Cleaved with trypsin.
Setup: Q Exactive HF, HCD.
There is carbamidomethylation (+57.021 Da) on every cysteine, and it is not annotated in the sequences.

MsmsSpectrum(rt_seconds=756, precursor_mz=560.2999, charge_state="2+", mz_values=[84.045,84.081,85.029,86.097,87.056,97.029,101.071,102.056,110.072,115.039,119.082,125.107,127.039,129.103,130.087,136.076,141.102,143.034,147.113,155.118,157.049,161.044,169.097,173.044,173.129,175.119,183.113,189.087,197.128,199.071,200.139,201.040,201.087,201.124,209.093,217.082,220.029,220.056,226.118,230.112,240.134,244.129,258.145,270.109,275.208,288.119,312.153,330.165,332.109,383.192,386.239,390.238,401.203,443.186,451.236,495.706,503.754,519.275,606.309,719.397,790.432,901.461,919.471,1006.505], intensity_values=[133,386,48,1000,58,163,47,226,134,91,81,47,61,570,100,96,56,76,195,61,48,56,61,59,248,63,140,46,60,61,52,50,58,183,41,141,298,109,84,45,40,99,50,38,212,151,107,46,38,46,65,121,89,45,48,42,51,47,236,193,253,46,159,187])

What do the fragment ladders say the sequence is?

Precursor record: m/z 560.2999 | charge 2+ | neutral mass 1118.585 Da.

Beginning at water plus a proton (19.018), read the y ions from the C-terminus:
y1 147.113: +128.095 = K
y2 275.208: +128.095 = K
y3 390.238: +115.030 = D
y4 519.275: +129.037 = E
y5 606.309: +87.034 = S
y6 719.397: +113.088 = L/I
y7 790.432: +71.035 = A
y8 919.471: +129.039 = E
y9 1006.505: +87.034 = S
Last y -> MH+ (whole peptide): 113.09 = L/I

Beginning at a proton (1.007), read the b ions from the N-terminus:
b2 201.124: +200.117 = a gap that fits L/I + S, or T + V (order open)
b3 330.165: +129.041 = E
b4 401.203: +71.038 = A

The sequence assigned to this spectrum is LSEALSEDKK, and its computed mass is 1118.582 Da. Telling L from I takes more than these masses.

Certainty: firm
Fragment matches:
imm(E-H2O) 84.045
imm(K-NH3) 84.081
imm(L/I) 86.097
imm(E) 102.056
y1-H2O+ 129.103
y1-NH3+ 130.087
y1+ 147.113
a2+ 173.129
b2-H2O+ 183.113
internal SE-CO 189.087
internal SE-H2O 199.071
internal EA 201.087
b2+ 201.124
internal SE 217.082
internal DK 244.129
internal SEA-H2O 270.109
y2+ 275.208
internal SEA 288.119
b3-H2O+ 312.153
b3+ 330.165
internal SED 332.109
b4-H2O+ 383.192
y3+ 390.238
b4+ 401.203
y8-H2O++ 451.236
y9++ 503.754
y4+ 519.275
y5+ 606.309
y6+ 719.397
y7+ 790.432
y8-H2O+ 901.461
y8+ 919.471
y9+ 1006.505